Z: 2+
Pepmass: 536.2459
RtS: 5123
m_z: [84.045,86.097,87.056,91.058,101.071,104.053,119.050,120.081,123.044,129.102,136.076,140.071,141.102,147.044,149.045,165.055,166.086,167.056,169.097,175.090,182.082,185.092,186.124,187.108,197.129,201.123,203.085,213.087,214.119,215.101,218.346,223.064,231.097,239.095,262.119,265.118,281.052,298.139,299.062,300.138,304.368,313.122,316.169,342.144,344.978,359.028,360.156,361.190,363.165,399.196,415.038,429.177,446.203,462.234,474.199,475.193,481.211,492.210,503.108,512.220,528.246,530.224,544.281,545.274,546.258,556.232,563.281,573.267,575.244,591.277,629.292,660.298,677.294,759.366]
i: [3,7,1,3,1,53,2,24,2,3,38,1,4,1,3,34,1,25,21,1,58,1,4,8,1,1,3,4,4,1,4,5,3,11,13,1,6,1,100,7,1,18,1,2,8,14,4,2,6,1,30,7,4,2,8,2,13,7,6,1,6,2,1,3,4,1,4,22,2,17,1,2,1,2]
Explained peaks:
* 182.082 = y1+ +Y
* 313.122 = y2+ +M
* 481.211 = y4+ +PA
* 231.097 = b2+ +ET
* 492.210 = b4+ +FN
* 591.277 = b5+ +V
* 759.366 = b7+ +PA
* 677.294 = y6-NH3+
* 213.087 = b2-H2O+
* 360.156 = b3-H2O+
* 474.199 = b4-H2O+
* 573.267 = b5-H2O+
* 563.281 = a5+
* 141.102 = int. PA-CO
* 169.097 = int. PA
* 175.090 = int. AM-CO
* 186.124 = int. NV-CO
* 197.129 = int. VP
* 203.085 = int. AM
* 214.119 = int. NV
* 262.119 = int. FN
* 300.138 = int. PAM
* 361.190 = int. FNV
* 363.165 = int. TFN
* 462.234 = int. TFNV
* 84.045 = immonium E-H2O
* 87.056 = immonium N
* 104.053 = immonium M
* 120.081 = immonium F
* 136.076 = immonium Y
Proposed peptide: ETFNVPAMY
Estimated confidence: very high, 99%
Cleavages seen: 5 of 8; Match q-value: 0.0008; Neutral mass: 1070.477 Da

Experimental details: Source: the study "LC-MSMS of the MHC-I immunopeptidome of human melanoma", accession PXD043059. Organism of origin: Homo sapiens. The peptides were measured without protease digestion. Acquisition instrument: orbitrap.